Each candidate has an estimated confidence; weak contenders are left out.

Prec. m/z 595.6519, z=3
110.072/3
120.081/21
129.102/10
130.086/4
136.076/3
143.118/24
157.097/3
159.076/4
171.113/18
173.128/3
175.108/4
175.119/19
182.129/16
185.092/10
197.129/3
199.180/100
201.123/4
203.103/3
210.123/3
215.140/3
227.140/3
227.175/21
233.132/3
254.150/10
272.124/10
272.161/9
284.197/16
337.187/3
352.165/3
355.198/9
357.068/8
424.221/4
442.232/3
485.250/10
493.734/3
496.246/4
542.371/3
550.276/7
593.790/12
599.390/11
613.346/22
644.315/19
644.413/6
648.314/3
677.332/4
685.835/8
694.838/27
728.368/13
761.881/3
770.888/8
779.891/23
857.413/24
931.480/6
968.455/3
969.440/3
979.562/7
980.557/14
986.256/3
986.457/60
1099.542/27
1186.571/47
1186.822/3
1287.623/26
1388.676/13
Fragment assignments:
175.12: y1 +R
485.25: y3 +YF
613.35: y4 +K
728.37: y5 +D
857.41: y6 +E
986.46: y7 +E
493.73: y7^2
1099.54: y8 +I
550.28: y8^2
1186.57: y9 +S
593.79: y9^2
1287.62: y10 +T
644.32: y10^2
1388.68: y11 +T
694.84: y11^2
779.89: y13^2 +GL
227.18: b2 +LI
284.20: b3 +G
968.46: y7-18
969.44: y7-17
685.84: y11-18^2
770.89: y13-18^2
199.18: a2
143.12: int(IG-28)
171.11: int(IG)
173.13: int(SI-28)
175.11: int(TT-28)
185.09: int(TT-18)
197.13: int(LT-18)
201.12: int(SI)
203.10: int(TT)
215.14: int(LT)
254.15: int(GLT-18)
272.16: int(GLT)
120.08: immonium F
136.08: immonium Y
Possible peptides:
  LIGLTTSIEEDKYFR | 0.99
Elemental formula: C81H129N19O26; Bond coverage: 12 of 14; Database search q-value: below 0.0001; Neutral mass: 1783.934 Da

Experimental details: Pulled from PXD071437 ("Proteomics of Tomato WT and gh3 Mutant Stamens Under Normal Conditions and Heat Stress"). The biological source of the sample is Solanum lycopersicum. The sample: strain: Micro-Tom; material: stamens from 10 mm floral buds. For digestion, trypsin was used. Run on Q Exactive.